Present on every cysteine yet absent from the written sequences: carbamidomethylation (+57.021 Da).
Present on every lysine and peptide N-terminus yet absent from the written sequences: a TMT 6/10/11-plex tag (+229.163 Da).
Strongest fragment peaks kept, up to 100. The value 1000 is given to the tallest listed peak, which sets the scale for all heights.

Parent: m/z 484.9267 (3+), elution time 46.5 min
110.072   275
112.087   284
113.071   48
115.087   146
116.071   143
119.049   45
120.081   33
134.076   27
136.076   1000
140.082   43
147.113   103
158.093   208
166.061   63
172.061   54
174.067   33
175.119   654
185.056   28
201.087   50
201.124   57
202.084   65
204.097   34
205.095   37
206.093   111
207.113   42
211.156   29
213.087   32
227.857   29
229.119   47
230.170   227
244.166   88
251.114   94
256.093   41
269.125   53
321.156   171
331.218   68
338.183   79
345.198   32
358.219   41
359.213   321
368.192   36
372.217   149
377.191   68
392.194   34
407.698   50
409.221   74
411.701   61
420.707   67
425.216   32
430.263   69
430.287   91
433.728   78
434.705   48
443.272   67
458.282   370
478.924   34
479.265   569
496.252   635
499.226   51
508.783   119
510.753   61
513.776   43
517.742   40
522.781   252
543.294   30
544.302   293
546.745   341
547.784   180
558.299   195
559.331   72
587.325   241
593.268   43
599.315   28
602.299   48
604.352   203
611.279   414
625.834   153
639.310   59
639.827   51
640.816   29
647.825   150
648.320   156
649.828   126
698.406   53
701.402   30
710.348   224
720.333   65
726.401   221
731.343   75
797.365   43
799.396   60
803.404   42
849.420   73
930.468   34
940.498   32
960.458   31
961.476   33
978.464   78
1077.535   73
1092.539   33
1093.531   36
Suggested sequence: EVERVDSAYR
ID confidence: almost certain, 99%
Modified residues: only the fixed ones; Monoisotopic mass: 1451.7571 Da; Precursor error: +0.8 ppm; Matched intensity: 61%; Bonds covered: 9 of 9; Organism: Drosophila melanogaster; Observed mass: 1451.758 Da
Interpreted peaks: 175.12 [y1+], 338.18 [y2+], 409.22 [y3+], 496.25 [y4+], 611.28 [y5+], 710.35 [y6+], 433.73 [y7++], 547.78 [y9++], 359.21 [b1+], 458.28 [b2+], 587.33 [b3+], 372.22 [b4++], 479.27 [b6++], 522.78 [b7++], 558.30 [b8++], 639.83 [b9++], 158.09 [y1-NH3+], 321.16 [y2-NH3+], 392.19 [y3-NH3+], 593.27 [y5-H2O+], 849.42 [y7-NH3+], 425.22 [y7-NH3++], 978.46 [y8-NH3+], 1077.54 [y9-NH3+], 726.40 [b4-NH3+], 940.50 [b6-NH3+], 513.78 [b7-H2O++], 331.22 [a1+], 430.29 [a2+], 559.33 [a3+], 478.92 [precursor-H2O+++], 201.12 [internal VE-CO], 229.12 [internal VE], 112.09 [Imm-R-NH3], 136.08 [Imm-Y], 230.17 [intact tag]

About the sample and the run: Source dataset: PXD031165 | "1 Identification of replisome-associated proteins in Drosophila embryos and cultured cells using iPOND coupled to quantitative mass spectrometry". Sample species: Drosophila melanogaster. Experimental condition: extract: iPOND streptavidin pull-down of EdU-labelled nascent chromatin; multiplexed conditions: EdU pulse and thymidine chase replicates. Protease for the digest: trypsin. Fragmentation = HCD.